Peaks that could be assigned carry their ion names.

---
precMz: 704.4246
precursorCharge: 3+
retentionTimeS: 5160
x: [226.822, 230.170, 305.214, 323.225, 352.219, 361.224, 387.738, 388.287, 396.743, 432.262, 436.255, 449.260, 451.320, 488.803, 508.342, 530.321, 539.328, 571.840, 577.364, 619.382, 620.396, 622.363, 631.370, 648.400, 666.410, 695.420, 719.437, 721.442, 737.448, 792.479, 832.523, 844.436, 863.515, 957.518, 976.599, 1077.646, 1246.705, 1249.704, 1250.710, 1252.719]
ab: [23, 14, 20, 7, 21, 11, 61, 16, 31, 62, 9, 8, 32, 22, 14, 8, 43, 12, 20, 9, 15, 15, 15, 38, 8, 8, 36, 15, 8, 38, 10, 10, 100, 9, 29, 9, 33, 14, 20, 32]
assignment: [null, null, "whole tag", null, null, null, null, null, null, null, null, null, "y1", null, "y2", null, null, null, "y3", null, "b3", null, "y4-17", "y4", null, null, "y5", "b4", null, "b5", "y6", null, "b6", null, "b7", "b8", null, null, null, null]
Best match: (tmtpro)-TTLTAAITTTLAAS(-h2o)GK(tmtpro)
ID confidence: good
Modifications: a TMTpro tag on the N-terminus, dehydration on S14 and a TMTpro tag on K16 | Elemental formula: C81[13C]14H165N19[15N]4O29 | Theoretical neutral mass: 2110.2495 Da | Organism: Bdellovibrio bacteriovorus | Neutral mass: 2110.252 Da

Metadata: Cleaved with trypsin. Measurements were performed with Orbitrap Fusion Lumos as the instrument.